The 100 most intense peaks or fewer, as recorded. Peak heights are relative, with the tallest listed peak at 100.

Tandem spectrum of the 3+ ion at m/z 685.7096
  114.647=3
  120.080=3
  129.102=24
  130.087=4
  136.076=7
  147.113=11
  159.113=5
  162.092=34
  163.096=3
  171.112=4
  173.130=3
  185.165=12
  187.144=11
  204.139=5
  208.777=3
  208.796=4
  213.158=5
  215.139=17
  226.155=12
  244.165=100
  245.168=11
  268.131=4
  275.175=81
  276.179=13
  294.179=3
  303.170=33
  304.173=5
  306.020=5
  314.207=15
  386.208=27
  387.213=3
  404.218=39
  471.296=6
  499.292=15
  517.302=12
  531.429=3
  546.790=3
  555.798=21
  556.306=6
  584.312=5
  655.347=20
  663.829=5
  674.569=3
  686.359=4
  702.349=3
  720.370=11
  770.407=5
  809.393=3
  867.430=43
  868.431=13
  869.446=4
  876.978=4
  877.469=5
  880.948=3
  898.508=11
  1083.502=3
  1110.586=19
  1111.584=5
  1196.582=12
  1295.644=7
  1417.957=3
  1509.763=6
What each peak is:
- 129.102: y1-H2O
- 130.087: y1-NH3
- 136.076: Imm-Y
- 147.113: y1
- 185.165: internal LV-CO
- 187.144: internal TL-CO
- 213.158: internal LV
- 215.139: internal TL
- 226.155: y2-H2O
- 244.165: y2
- 245.168: y2+i
- 275.175: a2
- 276.179: a2+i
- 303.170: b2
- 304.173: b2+i
- 314.207: internal TLV
- 386.208: b3-H2O
- 387.213: b3-H2O+i
- 404.218: b3
- 499.292: b4-H2O
- 517.302: b4
- 546.790: y10-H2O²⁺
- 555.798: y10²⁺
- 584.312: internal PSRKD
- 663.829: y12²⁺
- 720.370: y13²⁺
- 876.978: y16²⁺
- 898.508: y8
- 1110.586: y10
- 1111.584: y10+i
Assignment: [+26.0157]-LYTLVLTDPDAPSRKDPK (prob. 0.85); none of these (prob. 0.15)
Modifications: an acetaldehyde adduct on the N-terminus | Theoretical neutral mass: 2054.1048 Da | Precursor mass error: +1.1 ppm | Intensity explained: 70% | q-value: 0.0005 | Source protein: Phosphatidylethanolamine-binding protein 1 (PEBP1, P30086) | Location: 63-80 | Residues the ladder does not order: L1-Y2, T7-D8, P9-D10, A11-D16

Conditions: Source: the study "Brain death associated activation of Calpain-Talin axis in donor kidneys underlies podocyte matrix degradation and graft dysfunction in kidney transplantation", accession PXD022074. Derived from Homo sapiens. The sample: run type: fraction series; material: kidney cortex biopsy, pooled; fraction: gel slice 20. Proteins were subjected to digestion with trypsin. The measurements were made on Q Exactive HF.